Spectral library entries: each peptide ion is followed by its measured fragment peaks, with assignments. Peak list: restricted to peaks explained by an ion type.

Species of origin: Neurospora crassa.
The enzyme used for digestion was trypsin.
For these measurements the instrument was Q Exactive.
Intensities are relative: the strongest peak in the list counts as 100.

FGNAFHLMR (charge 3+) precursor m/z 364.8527
110.072: I = 17 immonium H, 120.081: I = 100 immonium F, 158.092: I = 4 y(1)-NH3, 172.072: I = 13 internal GN
175.119: I = 11 y(1), 177.102: I = 3 a(2), 205.097: I = 2 b(2), 223.155: I = 2 internal HL-CO
243.108: I = 6 internal GNA, 251.150: I = 4 internal HL, 278.655: I = 11 y(4)++, 285.134: I = 4 internal FH
289.132: I = 1 y(2)-NH3, 306.159: I = 6 y(2), 352.188: I = 2 y(5)++, 356.171: I = 2 internal AFH
398.220: I = 2 internal FHL, 419.243: I = 16 y(3), 539.273: I = 2 y(4)-NH3, 556.302: I = 18 y(4)
703.370: I = 7 y(5), 774.407: I = 4 y(6)
Match confidence: almost certain, 99%

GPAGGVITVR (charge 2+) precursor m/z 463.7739
127.087: I = 90 a(2), 129.065: I = 2 internal AG, 141.102: I = 10 internal PA-CO, 155.081: I = 87 b(2)
157.110: I = 2 y(1)-H2O, 158.092: I = 3 y(1)-NH3, 169.097: I = 7 internal PA, 175.119: I = 24 y(1)
198.123: I = 6 a(3), 201.123: I = 2 internal TV, 208.108: I = 6 b(3)-H2O, 214.119: I = 5 internal GGV
226.118: I = 17 b(3), 257.160: I = 13 y(2)-NH3, 274.186: I = 2 y(2), 283.140: I = 7 b(4)
285.155: I = 3 internal AGGV, 327.203: I = 2 internal GGVI, 340.161: I = 2 b(5), 357.222: I = 2 y(3)-H2O
358.209: I = 10 y(3)-NH3, 375.232: I = 10 y(3), 471.292: I = 2 y(4)-NH3, 488.318: I = 29 y(4)
587.386: I = 9 y(5), 644.410: I = 29 y(6), 683.414: I = 2 y(7)-H2O, 701.430: I = 100 y(7)
772.467: I = 93 y(8)
Match confidence: almost certain, 99%

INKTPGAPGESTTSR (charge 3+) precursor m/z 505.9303
102.056: I = 25 immonium E, 112.087: I = 19 immonium R-NH3, 158.093: I = 21 y(1)-NH3, 175.119: I = 100 y(1)
200.140: I = 13 a(2), 228.135: I = 11 b(2), 417.702: I = 19 y(8)++, 464.248: I = 12 y(4)
551.279: I = 28 y(5), 680.326: I = 10 y(6), 737.343: I = 41 y(7), 834.394: I = 16 y(8)
Match confidence: almost certain, 99%

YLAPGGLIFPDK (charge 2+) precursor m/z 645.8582
120.081: I = 40 immonium F, 129.102: I = 28 y(1)-H2O, 130.086: I = 12 y(1)-NH3, 136.076: I = 100 immonium Y
141.102: I = 17 internal AP-CO, 147.113: I = 18 y(1), 155.082: I = 8 internal PG, 169.097: I = 8 internal AP
212.103: I = 18 internal PGG, 213.088: I = 7 internal PD, 217.135: I = 11 internal FP-CO, 228.133: I = 12 internal GGL
245.128: I = 5 internal FP, 249.159: I = 95 a(2), 262.142: I = 6 y(2), 277.154: I = 57 b(2)
325.187: I = 32 internal PGGL, 341.181: I = 5 y(3)-H2O, 359.193: I = 39 y(3), 438.272: I = 19 internal PGGLI
472.262: I = 20 y(9)++, 506.262: I = 26 y(4), 585.339: I = 13 internal PGGLIF, 619.341: I = 6 y(5)
789.438: I = 6 y(7), 846.471: I = 16 y(8), 943.522: I = 15 y(9), 1014.570: I = 8 y(10)
Match confidence: almost certain, 99%

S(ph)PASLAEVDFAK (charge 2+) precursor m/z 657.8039
102.056: I = 6 immonium E, 120.081: I = 31 immonium F, 129.103: I = 46 y(1)-H2O, 130.087: I = 12 y(1)-NH3
141.102: I = 5 internal PA-CO, 147.113: I = 21 y(1), 159.078: I = 5 internal AS, 167.082: I = 22 b(2)-H3PO4
169.098: I = 7 internal PA, 201.087: I = 10 internal AE, 201.123: I = 8 y(2)-NH3, 218.150: I = 8 y(2)
238.119: I = 100 b(3)-H3PO4, 265.058: I = 11 b(2), 325.151: I = 8 b(4)-H3PO4, 336.095: I = 5 b(3)
365.220: I = 14 y(3), 401.204: I = 6 internal SLAE, 480.249: I = 8 y(4), 561.301: I = 7 y(5)-H2O
579.319: I = 8 y(5), 608.809: I = 5 precursor-H3PO4++, 708.362: I = 6 y(6), 779.396: I = 13 y(7)
892.488: I = 5 y(8), 979.513: I = 15 y(9)
Match confidence: almost certain, 99%